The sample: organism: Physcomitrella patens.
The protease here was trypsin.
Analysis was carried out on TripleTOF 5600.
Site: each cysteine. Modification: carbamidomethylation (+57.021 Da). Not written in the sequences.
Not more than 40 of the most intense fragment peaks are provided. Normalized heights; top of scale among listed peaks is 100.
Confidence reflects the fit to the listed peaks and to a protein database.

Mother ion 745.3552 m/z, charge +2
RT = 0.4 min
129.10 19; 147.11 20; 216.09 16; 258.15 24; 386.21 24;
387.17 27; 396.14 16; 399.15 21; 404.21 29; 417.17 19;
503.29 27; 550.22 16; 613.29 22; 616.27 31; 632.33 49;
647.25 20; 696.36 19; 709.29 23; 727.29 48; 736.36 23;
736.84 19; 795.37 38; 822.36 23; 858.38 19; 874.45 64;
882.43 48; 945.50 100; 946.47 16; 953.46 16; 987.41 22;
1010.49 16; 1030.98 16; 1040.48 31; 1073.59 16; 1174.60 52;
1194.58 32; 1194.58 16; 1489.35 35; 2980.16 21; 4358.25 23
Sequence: DAETQAELEVQEK [very high]
Modified residues: none
Calculated mass: 1488.6944 Da
Mass error: +1.0 ppm
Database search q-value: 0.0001
Neutral mass: 1488.696 Da
Stretches of unproven order: D1-E3, E7-L8, Q11-E12
Assignments:
| m/z | ion |
|---|---|
| 147.11 | y1 |
| 386.21 | y3-18 |
| 399.15 | b4-18 |
| 404.21 | y3 |
| 417.17 | b4 |
| 503.29 | y4 |
| 632.33 | y5 |
| 727.29 | b7-18 |
| 736.36 | prec-18(2+) |
| 736.84 | prec-17(2+) |
| 858.38 | b8 |
| 874.45 | y7 |
| 945.50 | y8 |
| 987.41 | b9 |
| 1174.60 | y10 |